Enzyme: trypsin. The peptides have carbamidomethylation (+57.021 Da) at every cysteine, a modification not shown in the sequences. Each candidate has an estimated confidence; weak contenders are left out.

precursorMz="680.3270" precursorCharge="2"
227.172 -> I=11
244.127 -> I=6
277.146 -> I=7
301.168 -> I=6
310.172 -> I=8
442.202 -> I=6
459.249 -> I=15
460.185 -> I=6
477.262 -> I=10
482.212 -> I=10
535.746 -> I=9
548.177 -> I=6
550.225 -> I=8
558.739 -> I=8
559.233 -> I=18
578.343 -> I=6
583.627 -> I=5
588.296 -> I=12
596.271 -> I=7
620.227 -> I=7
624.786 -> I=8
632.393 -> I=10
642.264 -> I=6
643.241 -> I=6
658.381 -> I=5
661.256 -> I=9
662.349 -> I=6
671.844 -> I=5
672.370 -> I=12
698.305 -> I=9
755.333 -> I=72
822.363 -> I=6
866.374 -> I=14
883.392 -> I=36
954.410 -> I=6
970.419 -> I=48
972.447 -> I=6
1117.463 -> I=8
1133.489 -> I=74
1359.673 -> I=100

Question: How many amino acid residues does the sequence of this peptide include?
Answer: 11 residues.

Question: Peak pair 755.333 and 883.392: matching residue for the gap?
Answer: The two peaks differ by 128.059; this matches glutamine (Q), residue mass 128.059.

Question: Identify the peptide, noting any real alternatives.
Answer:
1) ILYSQGCDLYK (very strong, 99%)

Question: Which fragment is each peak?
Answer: 310.17 (y2); 698.31 (y5); 755.33 (y6); 883.39 (y7); 442.20 (y7²⁺); 970.42 (y8); 1133.49 (y9); 227.17 (b2); 477.26 (b4); 662.35 (b6); 822.36 (b7); 866.37 (y7-NH3); 558.74 (y9-NH3²⁺); 459.25 (b4-H2O); 588.30 (b5-NH3)

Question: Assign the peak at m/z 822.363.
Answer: Peak at m/z 822.363, assigned b7: the first 7 residues (ILYSQGC), charge 1+.

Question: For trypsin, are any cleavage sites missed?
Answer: There are none.